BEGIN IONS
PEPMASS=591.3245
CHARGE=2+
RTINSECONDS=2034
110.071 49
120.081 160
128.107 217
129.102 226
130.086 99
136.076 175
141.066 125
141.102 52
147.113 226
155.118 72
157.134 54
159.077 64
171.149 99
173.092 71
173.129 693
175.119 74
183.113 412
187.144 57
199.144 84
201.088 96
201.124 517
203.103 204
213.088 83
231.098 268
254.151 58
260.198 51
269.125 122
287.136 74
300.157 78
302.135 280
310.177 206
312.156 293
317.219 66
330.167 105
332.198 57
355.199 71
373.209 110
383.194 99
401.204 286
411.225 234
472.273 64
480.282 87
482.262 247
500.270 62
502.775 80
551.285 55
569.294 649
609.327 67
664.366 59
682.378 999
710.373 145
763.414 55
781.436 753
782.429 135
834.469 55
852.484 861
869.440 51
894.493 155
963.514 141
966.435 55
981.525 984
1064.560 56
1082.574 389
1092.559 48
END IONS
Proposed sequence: VTEAVLSATYK (confidence 0.99)
Modified residues: none
Elemental formula: C53H88N12O18
Calculated mass: 1180.6340 Da
Mass error: +0.4 ppm
Precursor neutral mass: 1180.634 Da
Order taken from the database: none
Labelled peaks: 129.102 y1-H2O+ | 130.086 y1-NH3+ | 136.076 immonium Y | 147.113 y1+ | 173.092 internal AT | 173.129 a2+ | 183.113 b2-H2O+ | 201.088 internal EA | 201.124 b2+ | 203.103 internal TE-CO | 213.088 internal TE-H2O | 231.098 internal TE | 300.157 internal EAV | 302.135 internal TEA | 310.177 y2+ | 312.156 b3-H2O+ | 330.167 b3+ | 373.209 a4+ | 383.194 b4-H2O+ | 401.204 b4+ | 411.225 y3+ | 482.262 y4+ | 500.270 b5+ | 551.285 y5-H2O+ | 569.294 y5+ | 664.366 y6-H2O+ | 682.378 y6+ | 834.469 y8-H2O+ | 852.484 y8+ | 963.514 y9-H2O+ | 981.525 y9+ | 1064.560 y10-H2O+ | 1082.574 y10+
Likely interfering peptide: GTQLATEYGIK (2+), giving 159.077 b2+ | 260.198 y2+ | 287.136 b3+ | 317.219 y3+ | 480.282 y4+ | 609.327 y5+ | 710.373 y6+ | 894.493 y8+

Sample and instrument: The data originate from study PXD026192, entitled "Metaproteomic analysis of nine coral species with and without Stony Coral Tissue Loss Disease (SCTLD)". Recorded for this sample: organism: Dichocoenia stokesii; material: coral nubbin (tissue with skeleton). Proteolytic enzyme: trypsin. The spectra were recorded on Orbitrap Fusion Lumos.